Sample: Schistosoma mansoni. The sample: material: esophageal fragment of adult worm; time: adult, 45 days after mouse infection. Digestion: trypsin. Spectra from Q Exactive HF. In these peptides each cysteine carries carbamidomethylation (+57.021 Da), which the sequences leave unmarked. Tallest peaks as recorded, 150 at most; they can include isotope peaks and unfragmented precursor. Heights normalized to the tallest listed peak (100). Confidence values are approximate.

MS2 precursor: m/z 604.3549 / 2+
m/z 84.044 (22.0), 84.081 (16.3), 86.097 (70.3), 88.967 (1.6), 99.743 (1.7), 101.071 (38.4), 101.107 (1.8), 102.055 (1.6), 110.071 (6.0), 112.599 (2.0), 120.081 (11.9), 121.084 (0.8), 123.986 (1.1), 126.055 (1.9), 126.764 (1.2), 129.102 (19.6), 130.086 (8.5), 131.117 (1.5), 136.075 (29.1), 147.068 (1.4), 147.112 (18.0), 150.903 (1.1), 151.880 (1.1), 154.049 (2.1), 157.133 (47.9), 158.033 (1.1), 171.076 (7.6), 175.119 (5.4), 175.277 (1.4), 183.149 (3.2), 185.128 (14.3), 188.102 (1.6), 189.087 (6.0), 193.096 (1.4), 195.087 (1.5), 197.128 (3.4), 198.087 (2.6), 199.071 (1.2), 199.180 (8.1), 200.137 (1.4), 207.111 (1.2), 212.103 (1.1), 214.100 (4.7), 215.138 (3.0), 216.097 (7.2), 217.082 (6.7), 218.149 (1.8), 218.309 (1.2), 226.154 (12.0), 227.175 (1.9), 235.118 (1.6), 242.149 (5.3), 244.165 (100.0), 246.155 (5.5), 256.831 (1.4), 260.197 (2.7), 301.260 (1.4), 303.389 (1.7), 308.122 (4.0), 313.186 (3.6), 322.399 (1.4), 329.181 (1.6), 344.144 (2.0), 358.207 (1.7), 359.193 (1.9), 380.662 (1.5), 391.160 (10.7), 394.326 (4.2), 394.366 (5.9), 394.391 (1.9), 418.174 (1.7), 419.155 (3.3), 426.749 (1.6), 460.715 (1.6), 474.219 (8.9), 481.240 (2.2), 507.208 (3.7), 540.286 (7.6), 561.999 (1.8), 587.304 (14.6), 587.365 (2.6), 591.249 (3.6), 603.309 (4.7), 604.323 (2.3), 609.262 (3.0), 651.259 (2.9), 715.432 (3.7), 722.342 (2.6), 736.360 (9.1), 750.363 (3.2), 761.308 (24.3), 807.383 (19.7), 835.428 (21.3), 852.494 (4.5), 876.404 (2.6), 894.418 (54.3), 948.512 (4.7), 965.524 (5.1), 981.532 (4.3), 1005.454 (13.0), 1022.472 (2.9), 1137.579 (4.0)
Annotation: 84.044 = E-H2O immonium | 84.081 = K-NH3 immonium | 86.097 = L/I immonium | 101.071 = Q immonium | 101.107 = K immonium | 102.055 = E immonium | 110.071 = H immonium | 129.102 = y1-H2O | 130.086 = y1-NH3 | 147.112 = y1 | 199.180 = a2 | 227.175 = b2 | 260.197 = y2 | 426.749 = y7²⁺ | 715.432 = y6 | 736.360 = b6 | 835.428 = b7 | 852.494 = y7 | 948.512 = b8 | 981.532 = y8
Proposed sequence: LIEHQDVIIK
Match confidence: very strong, 99%
Alternatives: none
Calculated monoisotopic mass: 1206.6972 Da | Precursor error: -1.6 ppm | Explained intensity: 32% | Backbone bonds with an ion: 7 of 9 | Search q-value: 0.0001 | Observed mass: 1206.695 Da | Order taken from the database: Q5-D6
Looks chimeric with: ALQSGYIDDPK (2+), giving 185.128 = b2 | 244.165 = y2 | 313.186 = b3 | 359.193 = y3 | 474.219 = y4 | 587.304 = y5 | 750.363 = y6 | 807.383 = y7 | 894.418 = y8 | 1022.472 = y9